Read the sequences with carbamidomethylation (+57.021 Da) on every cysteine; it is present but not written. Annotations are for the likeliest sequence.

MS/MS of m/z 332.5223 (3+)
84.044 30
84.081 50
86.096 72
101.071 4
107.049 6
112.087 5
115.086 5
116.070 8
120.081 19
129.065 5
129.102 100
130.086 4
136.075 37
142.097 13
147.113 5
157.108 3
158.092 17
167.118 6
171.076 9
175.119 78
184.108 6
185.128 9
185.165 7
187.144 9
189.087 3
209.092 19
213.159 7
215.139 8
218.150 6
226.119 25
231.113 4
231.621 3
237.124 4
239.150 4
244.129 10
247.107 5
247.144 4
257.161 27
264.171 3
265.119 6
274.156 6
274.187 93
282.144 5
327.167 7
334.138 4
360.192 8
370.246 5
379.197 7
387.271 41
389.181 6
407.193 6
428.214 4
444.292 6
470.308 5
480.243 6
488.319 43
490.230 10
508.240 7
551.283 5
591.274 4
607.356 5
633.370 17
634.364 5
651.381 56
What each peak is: 175.119 is y1, 274.187 is y2, 387.271 is y3, 488.319 is y4, 651.381 is y5, 508.240 is b4, 157.108 is y1-18, 158.092 is y1-17, 257.161 is y2-17, 370.246 is y3-17, 470.308 is y4-18, 633.370 is y5-18, 327.167 is b3-18, 490.230 is b4-18, 591.274 is b5-18, 189.087 is a2, 480.243 is a4, 185.165 is internal-IV-28, 187.144 is internal-TI-28, 213.159 is internal-IV, 215.139 is internal-TI, 237.124 is internal-YT-28, 244.129 is internal-DK, 247.107 is internal-YT-18, 265.119 is internal-YT, 407.193 is internal-DKY, 84.081 is K-17 immonium, 86.096 is L/I immonium, 112.087 is R-17 immonium, 136.075 is Y immonium
Proposed sequence: TDKYTIVR (0.99)
Formula: C44H74N12O14 | Precursor error: +0.3 ppm | Explained intensity: 65% | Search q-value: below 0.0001 | Protein's organism: Toxoplasma gondii

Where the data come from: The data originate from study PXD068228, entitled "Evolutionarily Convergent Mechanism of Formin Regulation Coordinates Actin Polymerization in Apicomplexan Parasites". This one is from Toxoplasma gondii ME49. Proteins were proteolysed with trypsin. Which instrument? Orbitrap Eclipse.